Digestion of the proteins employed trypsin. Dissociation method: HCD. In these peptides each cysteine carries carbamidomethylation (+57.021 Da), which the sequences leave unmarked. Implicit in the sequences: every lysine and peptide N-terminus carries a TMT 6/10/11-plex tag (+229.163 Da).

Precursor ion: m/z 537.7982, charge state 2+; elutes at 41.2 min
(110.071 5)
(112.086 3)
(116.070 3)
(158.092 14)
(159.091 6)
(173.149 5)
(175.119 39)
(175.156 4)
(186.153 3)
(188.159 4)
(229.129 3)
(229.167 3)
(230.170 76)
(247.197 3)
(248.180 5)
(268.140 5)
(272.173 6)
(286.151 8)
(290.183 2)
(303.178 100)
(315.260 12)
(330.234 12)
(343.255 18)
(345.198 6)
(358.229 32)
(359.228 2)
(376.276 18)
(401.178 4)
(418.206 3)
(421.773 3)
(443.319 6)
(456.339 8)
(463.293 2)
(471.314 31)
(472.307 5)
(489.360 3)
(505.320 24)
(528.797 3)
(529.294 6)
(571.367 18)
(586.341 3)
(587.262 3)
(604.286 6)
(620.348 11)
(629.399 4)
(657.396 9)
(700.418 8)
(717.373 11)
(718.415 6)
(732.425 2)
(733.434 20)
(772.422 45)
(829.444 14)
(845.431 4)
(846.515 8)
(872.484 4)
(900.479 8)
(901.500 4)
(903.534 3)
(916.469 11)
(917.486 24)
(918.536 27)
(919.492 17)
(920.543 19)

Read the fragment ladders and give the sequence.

The neutral mass of the precursor (m/z 537.7982, 2+) is 1073.582 Da.

y series (read from the C-terminus; start 19.018, water plus a proton):
y1 175.119: +156.101 = R
y ion 303.178: +128.059 = possibly Q, or A + G (order not shown)
y ion 418.206: +115.028 = D
y ion 604.286: +186.080 = W
y ion 717.373: +113.087 = L/I
Step from the final y ion to the whole peptide (MH+): 357.22 = Q with the terminal +229.16

The b ladder begins at 1.007 (a proton) and is read from the N-terminus:
b1 358.229: +357.222 = Q with the terminal +229.16
b2 471.314: +113.085 = L/I
b3 657.396: +186.082 = W
b4 772.422: +115.026 = D
b5 829.444: +57.022 = G
b6 900.479: +71.035 = A
Interval from the last b ion to the full peptide (MH+ less H2O): 156.10 = R

The peptide QLWDGAR is the match, with a theoretical mass of 1073.582 Da. Caveat: nothing in these steps tells L from I.

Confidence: confident, 99%
Assignments: 112.09 -> Imm-R-NH3; 158.09 -> y1-NH3; 159.09 -> Imm-W; 175.12 -> y1; 229.13 -> y2-NH3; 230.17 -> intact tag; 286.15 -> y3-NH3; 303.18 -> y3; 330.23 -> a1; 358.23 -> b1; 401.18 -> y4-NH3; 418.21 -> y4; 443.32 -> a2; 471.31 -> b2; 528.80 -> precursor-H2O²⁺; 587.26 -> y5-NH3; 604.29 -> y5; 629.40 -> a3; 657.40 -> b3; 717.37 -> y6; 772.42 -> b4; 829.44 -> b5; 872.48 -> a6; 900.48 -> b6